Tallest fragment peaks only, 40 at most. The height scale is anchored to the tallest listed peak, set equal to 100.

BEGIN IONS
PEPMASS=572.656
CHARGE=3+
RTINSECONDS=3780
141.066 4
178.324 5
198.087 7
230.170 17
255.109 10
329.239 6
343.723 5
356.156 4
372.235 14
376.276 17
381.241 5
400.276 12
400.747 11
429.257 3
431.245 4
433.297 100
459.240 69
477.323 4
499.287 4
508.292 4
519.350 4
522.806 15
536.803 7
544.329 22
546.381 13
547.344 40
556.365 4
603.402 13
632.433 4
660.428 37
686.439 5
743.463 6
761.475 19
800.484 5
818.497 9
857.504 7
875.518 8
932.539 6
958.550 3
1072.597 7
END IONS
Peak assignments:
mz,ion
230.170,tag ion
329.239,b1
343.723,y5-H3PO4 2+
372.235,y6-H3PO4 2+
376.276,y1
400.276,b2
400.747,y7-H3PO4 2+
429.257,y8-H3PO4 2+
433.297,y2
519.350,a3
546.381,y3
547.344,b3
603.402,y4
632.433,a4
660.428,b4
686.439,y5-H3PO4
743.463,b5-H2O
761.475,b5
800.484,b6-H2O
818.497,b6
857.504,b7-H2O
875.518,b7
932.539,b8
958.550,y9-H3PO4
1072.597,b10-H3PO4
Hits:
* (+229.16)-VAFITGGGT(+79.97)GLGK(+229.16), 99%
PTMs: a TMT 6/10/11-plex tag on the N-terminus, phosphorylation on T9 and a TMT 6/10/11-plex tag on K13
Calculated monoisotopic mass: 1714.9425 Da
Bond coverage: 12 of 12
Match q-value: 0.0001
Organism: Mus musculus
Measured neutral mass: 1714.946 Da

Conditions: The biological source of the sample is Mus musculus. Conditions of this sample: strain: C57BL/6J; material: quadriceps muscle; extract: TiO2 phosphopeptide enrichment (acetyl-lysine flow-through); sex: male; mixed groups: young, aged, aged + Corylin, pooled reference. Proteins were cut into peptides with trypsin. Instrument: Orbitrap Fusion Lumos.